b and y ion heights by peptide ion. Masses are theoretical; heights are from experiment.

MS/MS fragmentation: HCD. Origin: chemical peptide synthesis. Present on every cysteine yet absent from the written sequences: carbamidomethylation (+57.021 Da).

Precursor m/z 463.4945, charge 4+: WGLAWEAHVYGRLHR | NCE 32
```text
175.119 / 384 "y1"
244.108 / 93 "b2"
319.696 / 29 "y5^2"
346.530 / 96 "y8^3"
370.209 / 74 "y9^3"
401.228 / 205 "y6^2"
413.223 / 34 "y10^3"
425.262 / 38 "y3"
450.762 / 386 "y7^2"
475.250 / 137 "y11^3"
498.929 / 110 "y12^3"
519.291 / 375 "y8^2"
554.810 / 750 "y9^2"
619.331 / 999 "y10^2"
712.371 / 604 "y11^2"
747.889 / 599 "y12^2"
900.516 / 35 "y7"
```

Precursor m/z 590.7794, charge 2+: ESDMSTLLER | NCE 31
```text
175.119 / 179 "y1"
217.082 / 49 "b2"
304.162 / 156 "y2"
332.109 / 157 "b3"
417.246 / 292 "y3"
425.229 / 12 "y7^2"
463.149 / 10 "b4"
526.258 / 8 "y9^2"
530.330 / 278 "y4"
631.377 / 454 "y5"
718.409 / 999 "y6"
849.450 / 255 "y7"
964.477 / 308 "y8"
1051.509 / 72 "y9"
```

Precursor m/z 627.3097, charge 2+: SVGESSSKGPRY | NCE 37
```text
187.108 / 249 "b2"
244.129 / 119 "b3"
397.711 / 33 "y7^2"
435.235 / 85 "y3"
441.227 / 94 "y8^2"
492.257 / 254 "y4"
505.749 / 33 "y9^2"
534.259 / 295 "y10^2"
583.794 / 65 "y11^2"
620.352 / 174 "y5"
707.383 / 163 "y6"
794.416 / 200 "y7"
881.448 / 513 "y8"
1010.490 / 108 "y9"
1067.512 / 999 "y10"
```

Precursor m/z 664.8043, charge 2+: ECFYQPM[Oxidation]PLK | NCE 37
```text
147.113 / 188 "y1"
260.197 / 95 "y2"
290.081 / 367 "b2"
357.250 / 999 "y3"
437.149 / 64 "b3"
504.285 / 74 "y4"
600.212 / 6 "b4"
601.338 / 601 "y5"
728.271 / 6 "b5"
729.396 / 16 "y6"
825.324 / 4 "b6"
892.460 / 60 "y7"
1039.528 / 30 "y8"
```

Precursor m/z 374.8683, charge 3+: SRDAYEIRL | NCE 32
```text
132.102 / 56 "y1"
180.087 / 31 "b3^2"
201.147 / 7 "y3^2"
244.140 / 95 "b2"
288.203 / 608 "y2"
359.167 / 987 "b3"
401.287 / 758 "y3"
430.204 / 999 "b4"
530.330 / 758 "y4"
593.268 / 278 "b5"
693.393 / 61 "y5"
722.310 / 49 "b6"
```

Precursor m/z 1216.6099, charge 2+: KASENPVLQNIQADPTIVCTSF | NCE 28
```text
253.118 / 170 "y2"
354.166 / 242 "y3"
416.214 / 128 "b4"
514.197 / 683 "y4"
530.257 / 258 "b5"
613.265 / 560 "y5"
726.378 / 851 "b7"
754.889 / 241 "b14^2"
839.462 / 941 "b8"
853.939 / 444 "b16^2"
910.481 / 296 "b17^2"
924.450 / 999 "y8"
960.015 / 310 "b18^2"
967.521 / 725 "b9"
1039.476 / 196 "y9"
1081.564 / 263 "b10"
1090.554 / 216 "b20^2"
1110.514 / 205 "y10"
1134.070 / 354 "b21^2"
1194.648 / 652 "b11"
1238.572 / 195 "y11"
1322.706 / 382 "b12"
1393.743 / 212 "b13"
1508.770 / 439 "b14"
```

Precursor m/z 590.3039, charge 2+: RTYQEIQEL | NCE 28
```text
132.102 / 211 "y1"
258.156 / 19 "b2"
261.145 / 104 "y2"
275.143 / 38 "b4^2"
339.664 / 129 "b5^2"
389.203 / 79 "y3"
396.206 / 92 "b6^2"
421.219 / 60 "b3"
460.235 / 39 "b7^2"
502.287 / 5 "y4"
524.757 / 131 "b8^2"
549.278 / 198 "b4"
678.321 / 999 "b5"
791.405 / 915 "b6"
919.463 / 872 "b7"
1048.506 / 276 "b8"
```

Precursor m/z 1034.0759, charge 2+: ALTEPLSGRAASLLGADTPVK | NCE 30
```text
147.113 / 171 "y1"
185.128 / 53 "b2"
246.181 / 63 "y2"
286.176 / 101 "b3"
343.234 / 999 "y3"
415.219 / 56 "b4"
444.282 / 921 "y4"
512.271 / 19 "b5"
559.309 / 112 "y5"
625.356 / 39 "b6"
630.346 / 53 "y6"
634.354 / 20 "b13^2"
678.386 / 21 "y14^2"
687.367 / 219 "y7"
690.896 / 19 "b14^2"
712.388 / 20 "b7"
719.407 / 27 "b15^2"
721.902 / 25 "y15^2"
800.451 / 93 "y8"
812.439 / 43 "b17^2"
826.970 / 565 "y17^2"
862.963 / 58 "b18^2"
891.491 / 69 "y18^2"
913.535 / 22 "y9"
925.510 / 44 "b9"
942.015 / 141 "y19^2"
961.023 / 41 "b20^2"
998.557 / 40 "y20^2"
1000.567 / 66 "y10"
1067.584 / 74 "b11"
1071.604 / 29 "y11"
1142.642 / 45 "y12"
1154.616 / 32 "b12"
1267.700 / 113 "b13"
1355.764 / 51 "y14"
1380.785 / 173 "b14"
1437.806 / 46 "b15"
1442.796 / 47 "y15"
1508.843 / 94 "b16"
1623.870 / 577 "b17"
1652.933 / 107 "y17"
1724.918 / 353 "b18"
1921.039 / 35 "b20"
```

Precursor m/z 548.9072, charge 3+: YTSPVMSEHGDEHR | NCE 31
```text
175.119 / 97 "y1"
265.118 / 180 "b2"
312.178 / 141 "y2"
375.668 / 77 "y6^2"
440.189 / 13 "y7^2"
441.220 / 100 "y3"
449.203 / 11 "b4"
483.705 / 112 "y8^2"
549.225 / 394 "y9^2"
556.247 / 40 "y4"
598.759 / 233 "y10^2"
613.269 / 223 "y5"
647.286 / 880 "y11^2"
690.802 / 999 "y12^2"
741.326 / 259 "y13^2"
750.328 / 187 "y6"
879.370 / 88 "y7"
966.402 / 221 "y8"
1097.443 / 207 "y9"
1196.511 / 44 "y10"
```

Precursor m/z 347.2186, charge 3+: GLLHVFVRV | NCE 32
```text
118.086 / 10 "y1"
171.113 / 56 "b2"
274.187 / 94 "y2"
373.256 / 104 "y3"
378.729 / 374 "y6^2"
421.256 / 205 "b4"
435.271 / 61 "y7^2"
520.324 / 971 "y4"
619.393 / 999 "y5"
756.452 / 75 "y6"
```

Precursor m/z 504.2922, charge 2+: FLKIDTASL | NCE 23
```text
132.102 / 479 "y1"
219.134 / 999 "y2"
261.160 / 201 "b2"
290.171 / 38 "y3"
359.710 / 17 "b6^2"
389.255 / 27 "b3"
391.219 / 28 "y4"
395.229 / 84 "b7^2"
438.745 / 259 "b8^2"
502.339 / 48 "b4"
506.246 / 14 "y5"
617.366 / 92 "b5"
619.330 / 21 "y6"
718.413 / 105 "b6"
747.425 / 569 "y7"
789.451 / 828 "b7"
860.509 / 87 "y8"
876.483 / 589 "b8"
```

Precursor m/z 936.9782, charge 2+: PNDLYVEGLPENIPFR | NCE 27
```text
175.119 / 31 "y1"
212.103 / 126 "b2"
327.130 / 665 "b3"
419.240 / 461 "y3"
440.214 / 466 "b4"
603.277 / 340 "b5"
646.367 / 77 "y5"
702.346 / 230 "b6"
831.388 / 130 "b7"
872.462 / 999 "y7"
888.410 / 89 "b8"
985.547 / 144 "y8"
1001.494 / 212 "b9"
1042.568 / 584 "y9"
1171.611 / 551 "y10"
1270.679 / 500 "y11"
1433.742 / 273 "y12"
1546.826 / 54 "y13"
```